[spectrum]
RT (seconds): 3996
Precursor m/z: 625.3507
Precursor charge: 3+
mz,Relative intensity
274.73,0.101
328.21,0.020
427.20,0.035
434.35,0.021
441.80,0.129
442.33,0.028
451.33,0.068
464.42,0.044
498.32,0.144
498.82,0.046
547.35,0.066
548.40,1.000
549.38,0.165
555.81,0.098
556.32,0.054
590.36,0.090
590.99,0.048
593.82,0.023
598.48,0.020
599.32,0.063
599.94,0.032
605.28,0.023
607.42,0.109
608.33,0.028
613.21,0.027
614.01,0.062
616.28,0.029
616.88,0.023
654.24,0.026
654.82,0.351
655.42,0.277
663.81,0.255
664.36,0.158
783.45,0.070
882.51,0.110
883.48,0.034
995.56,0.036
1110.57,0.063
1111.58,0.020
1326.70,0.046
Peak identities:
y1 +K[TMTpro]: 451.33
y2 +P: 548.40
y2++: 274.73
b4: 783.45
b5 +V: 882.51
b5++: 441.80
b6 +L: 995.56
b6++: 498.32
b7 +D: 1110.57
b7++: 555.81
b8++ +S: 599.32
b9 +E: 1326.70
b9++: 663.81
y1-NH3: 434.35
b8-H2O++: 590.36
b9-H2O++: 654.82
y2 13C: 549.38
b5 13C: 883.48
b7 13C: 1111.58
Peptide: [TMTpro]-YSEVVLDSEPK[TMTpro] [confident]
PTMs: a TMTpro tag on the N-terminus and a TMTpro tag on K11
Mass error: -1.4 ppm
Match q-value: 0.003
Organism: Homo sapiens

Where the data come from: Organism: Homo sapiens. Sample conditions: strain: Ramos; material: cells; extract: streptavidin enrichment of probe-labelled proteins (protein-directed ABPP); method: TMT multiplex, MS3, Orbitrap; multiplexed conditions: DMSO or competitors FWG-1A, FWG-1B, FWG-2A, FWG-2B (50 µM, 3 h) followed by alkyne probes FWG-3A, FWG-3B, FWG-4A, FWG-4B (10 µM, 1 h); fraction: 06. Protease used: trypsin. Fragmentation by CID. MS2 resolution: low (0.5 m/z tolerance).